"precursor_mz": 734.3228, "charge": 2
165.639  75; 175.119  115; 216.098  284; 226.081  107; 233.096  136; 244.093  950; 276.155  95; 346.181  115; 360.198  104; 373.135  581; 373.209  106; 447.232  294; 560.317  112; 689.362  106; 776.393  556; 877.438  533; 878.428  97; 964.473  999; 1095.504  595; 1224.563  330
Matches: {"NEEMSTSELSGGAR": "confident"}
Formula: C56H94N18O26S
Mass error: +0.2 ppm
Bond coverage: 10 of 13
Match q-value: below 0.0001
Measured neutral mass: 1466.631 Da
Stretches of unproven order: N1-E2, G11-A13
Ions assigned: 175.12 is y1, 216.10 is a2, 226.08 is b2-H2O, 244.09 is b2, 360.20 is y4, 373.14 is b3, 447.23 is y5, 560.32 is y6, 689.36 is y7, 776.39 is y8, 877.44 is y9, 964.47 is y10, 1095.50 is y11, 1224.56 is y12

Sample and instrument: Species of origin: Solanum lycopersicum. Conditions of this sample: strain: Micro-Tom; material: stamens from 10 mm floral buds. Digestion of the proteins employed trypsin. The mass spectrometer used for acquisition was Q Exactive.